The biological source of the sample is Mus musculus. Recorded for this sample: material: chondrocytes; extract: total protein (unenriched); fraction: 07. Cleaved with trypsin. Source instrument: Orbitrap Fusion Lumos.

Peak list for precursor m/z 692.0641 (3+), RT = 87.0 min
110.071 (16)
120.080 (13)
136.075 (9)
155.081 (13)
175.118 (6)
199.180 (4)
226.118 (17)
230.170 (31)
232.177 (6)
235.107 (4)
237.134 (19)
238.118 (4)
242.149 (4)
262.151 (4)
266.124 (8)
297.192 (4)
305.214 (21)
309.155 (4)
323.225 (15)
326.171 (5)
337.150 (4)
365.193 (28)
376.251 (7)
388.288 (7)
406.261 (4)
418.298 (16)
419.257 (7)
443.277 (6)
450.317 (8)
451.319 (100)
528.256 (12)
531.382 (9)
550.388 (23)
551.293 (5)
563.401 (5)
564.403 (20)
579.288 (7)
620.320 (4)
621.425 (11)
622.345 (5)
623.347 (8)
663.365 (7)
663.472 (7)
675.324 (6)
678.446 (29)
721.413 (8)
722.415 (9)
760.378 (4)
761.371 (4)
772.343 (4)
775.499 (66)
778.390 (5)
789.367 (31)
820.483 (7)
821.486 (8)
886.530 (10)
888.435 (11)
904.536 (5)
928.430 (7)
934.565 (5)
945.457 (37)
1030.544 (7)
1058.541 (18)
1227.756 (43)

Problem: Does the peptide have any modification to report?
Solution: Yes, it is modified: a TMTpro tag on K16.

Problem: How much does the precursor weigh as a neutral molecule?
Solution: 2073.170 Da, from (m/z − 1.00728) × 3.

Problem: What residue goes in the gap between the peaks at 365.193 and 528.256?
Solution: Taking the difference yields 163.063, in agreement with tyrosine (Y), residue mass 163.063.

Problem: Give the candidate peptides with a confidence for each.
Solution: VHQYFNVGLIQPGAVK(+304.21)
Est. probability: 99%

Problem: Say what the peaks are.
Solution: 110.071 Imm-H, 120.080 Imm-F, 136.075 Imm-Y, 155.081 internal PG, 226.118 internal QP, 237.134 b2, 242.149 internal IQ, 266.124 internal HQ, 305.214 whole tag, 365.193 b3, 451.319 y1, 528.256 b4, 550.388 y2, 621.425 y3, 675.324 b5, 678.446 y4, 761.371 a6, 772.343 b6-17, 775.499 y5, 789.367 b6, 886.530 y6-17, 888.435 b7, 928.430 b8-17, 945.457 b8, 1030.544 a9, 1058.541 b9

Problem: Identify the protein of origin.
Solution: Complement C3 (C3, Q2UVX4, Bos taurus), residues 1461 to 1476.

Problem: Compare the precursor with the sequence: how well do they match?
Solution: Taking 692.0638 as the calculated m/z, the error equals +0.4 ppm.